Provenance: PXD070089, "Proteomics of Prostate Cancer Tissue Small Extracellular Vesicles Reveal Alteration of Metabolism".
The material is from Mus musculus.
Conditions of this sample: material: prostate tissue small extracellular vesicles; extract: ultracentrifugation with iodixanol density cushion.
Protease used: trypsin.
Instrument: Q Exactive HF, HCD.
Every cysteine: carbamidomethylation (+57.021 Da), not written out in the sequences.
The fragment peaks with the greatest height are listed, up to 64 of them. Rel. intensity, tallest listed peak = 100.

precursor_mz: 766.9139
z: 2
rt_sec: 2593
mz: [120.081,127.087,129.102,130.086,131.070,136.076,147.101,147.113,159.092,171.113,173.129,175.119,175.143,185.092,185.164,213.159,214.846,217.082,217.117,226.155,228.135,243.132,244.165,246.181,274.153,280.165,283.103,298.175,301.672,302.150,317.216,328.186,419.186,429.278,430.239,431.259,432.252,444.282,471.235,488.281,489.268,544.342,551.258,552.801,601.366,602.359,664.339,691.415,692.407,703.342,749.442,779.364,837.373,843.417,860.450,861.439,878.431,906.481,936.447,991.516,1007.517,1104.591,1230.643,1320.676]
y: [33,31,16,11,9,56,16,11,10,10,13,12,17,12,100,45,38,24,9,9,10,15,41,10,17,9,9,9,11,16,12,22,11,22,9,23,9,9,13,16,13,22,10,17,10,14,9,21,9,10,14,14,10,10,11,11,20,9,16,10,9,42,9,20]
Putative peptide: LVDTPTGYIESLPK [almost certain, 99%]
Mods: none; Molecular formula: C70H113N15O23; Calculated monoisotopic mass: 1531.8134 Da; Error: -0.1 ppm; Cleavages seen: 7 of 13; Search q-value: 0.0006; Specificity: one end was not made by the enzyme
Identified fragments: 147.11 [y1], 244.17 [y2], 444.28 [y4], 906.48 [y8], 1104.59 [y10], 552.80 [y10 2+], 1320.68 [y12], 213.16 [b2], 328.19 [b3], 129.10 [y1-H2O], 130.09 [y1-NH3], 226.16 [y2-H2O], 185.16 [a2], 280.17 [int. SLP-H2O], 298.18 [int. SLP], 136.08 [imm(Y)]